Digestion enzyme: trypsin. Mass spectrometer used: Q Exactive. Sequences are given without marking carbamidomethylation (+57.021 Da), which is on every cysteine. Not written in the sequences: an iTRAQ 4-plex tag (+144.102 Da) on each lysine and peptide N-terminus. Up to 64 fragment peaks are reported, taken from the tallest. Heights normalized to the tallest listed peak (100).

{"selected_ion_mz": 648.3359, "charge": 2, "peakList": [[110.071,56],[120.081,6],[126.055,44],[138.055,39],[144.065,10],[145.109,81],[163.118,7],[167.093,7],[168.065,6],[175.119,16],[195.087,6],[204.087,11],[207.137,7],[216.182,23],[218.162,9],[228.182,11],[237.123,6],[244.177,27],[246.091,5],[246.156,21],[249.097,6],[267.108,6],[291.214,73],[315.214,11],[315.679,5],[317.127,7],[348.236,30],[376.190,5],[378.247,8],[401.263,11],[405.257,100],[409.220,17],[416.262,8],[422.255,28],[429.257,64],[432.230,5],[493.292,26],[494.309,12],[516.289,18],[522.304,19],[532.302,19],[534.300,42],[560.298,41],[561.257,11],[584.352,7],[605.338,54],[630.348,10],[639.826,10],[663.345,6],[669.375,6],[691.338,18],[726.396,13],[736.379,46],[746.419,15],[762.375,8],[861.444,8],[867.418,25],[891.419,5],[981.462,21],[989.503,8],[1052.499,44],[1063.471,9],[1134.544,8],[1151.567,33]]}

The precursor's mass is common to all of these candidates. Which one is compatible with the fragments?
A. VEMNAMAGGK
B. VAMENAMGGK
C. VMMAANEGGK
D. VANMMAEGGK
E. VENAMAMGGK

D
Matches among the b and y ions: 6 for A, 8 for B, 8 for C, 16 for D and 6 for E.

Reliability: 99%
Peak labels:
| m/z | ion |
|---|---|
| 145.11 | whole tag |
| 216.18 | a1 |
| 244.18 | b1 |
| 246.09 | internal NM |
| 291.21 | y1 |
| 315.21 | b2 |
| 317.13 | internal ANM |
| 348.24 | y2 |
| 401.26 | a3 |
| 405.26 | y3 |
| 429.26 | b3 |
| 516.29 | y4-H2O |
| 532.30 | a4 |
| 534.30 | y4 |
| 560.30 | b4 |
| 605.34 | y5 |
| 639.83 | parent-NH3(2+) |
| 663.35 | a5 |
| 691.34 | b5 |
| 736.38 | y6 |
| 762.38 | b6 |
| 867.42 | y7 |
| 891.42 | b7 |
| 981.46 | y8 |
| 1052.50 | y9 |